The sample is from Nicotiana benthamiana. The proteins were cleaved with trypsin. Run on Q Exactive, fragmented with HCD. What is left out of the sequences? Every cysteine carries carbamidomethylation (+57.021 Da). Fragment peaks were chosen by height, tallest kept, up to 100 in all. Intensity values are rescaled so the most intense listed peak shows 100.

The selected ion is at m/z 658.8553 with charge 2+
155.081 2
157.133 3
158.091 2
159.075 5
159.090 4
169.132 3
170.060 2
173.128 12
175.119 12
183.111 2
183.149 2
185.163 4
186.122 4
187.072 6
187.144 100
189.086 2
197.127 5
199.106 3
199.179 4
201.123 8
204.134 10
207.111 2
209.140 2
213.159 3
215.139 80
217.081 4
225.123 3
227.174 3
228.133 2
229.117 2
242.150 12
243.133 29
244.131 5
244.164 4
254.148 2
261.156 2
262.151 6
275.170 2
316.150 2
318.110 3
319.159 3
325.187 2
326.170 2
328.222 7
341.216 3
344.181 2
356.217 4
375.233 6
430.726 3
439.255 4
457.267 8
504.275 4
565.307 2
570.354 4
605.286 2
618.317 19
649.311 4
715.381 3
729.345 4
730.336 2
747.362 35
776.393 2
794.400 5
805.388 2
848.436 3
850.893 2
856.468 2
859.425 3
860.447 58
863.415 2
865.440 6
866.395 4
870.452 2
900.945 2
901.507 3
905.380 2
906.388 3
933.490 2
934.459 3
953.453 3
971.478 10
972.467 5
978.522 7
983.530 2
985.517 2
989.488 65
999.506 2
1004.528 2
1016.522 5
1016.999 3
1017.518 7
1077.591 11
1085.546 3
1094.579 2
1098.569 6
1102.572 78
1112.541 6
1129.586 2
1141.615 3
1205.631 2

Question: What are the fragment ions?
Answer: 175.119 y1 +R, 262.151 y2 +S, 375.233 y3 +L, 504.275 y4 +E, 618.317 y5 +N, 747.362 y6 +E, 860.447 y7 +L, 430.726 y7++, 989.488 y8 +E, 1102.572 y9 +I, 215.139 b2 +TI, 328.222 b3 +I, 457.267 b4 +E, 570.354 b5 +L, 158.091 y1-NH3, 729.345 y6-H2O, 730.336 y6-NH3, 971.478 y8-H2O, 972.467 y8-NH3, 1085.546 y9-NH3, 197.127 b2-H2O, 439.255 b4-H2O, 187.144 a2, 173.128 LS-CO internal, 183.111 LS-H2O internal, 199.179 II-CO internal, 201.123 LS internal, 225.123 IE-H2O internal, 227.174 II internal, 243.133 IE internal, 356.217 IIE internal

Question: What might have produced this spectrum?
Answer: TIIELENELSR
ID confidence: almost certain, 99%

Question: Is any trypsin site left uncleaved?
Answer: Missed sites: 0.

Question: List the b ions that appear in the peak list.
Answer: b2, b3, b4 and b5.

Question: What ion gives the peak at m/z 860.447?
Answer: The annotation at m/z 860.447 is y7, which stands for the last 7 residues (LENELSR), charge 1+.

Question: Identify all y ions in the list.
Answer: y1, y2, y3, y4, y5, y6, y7, y8 and y9.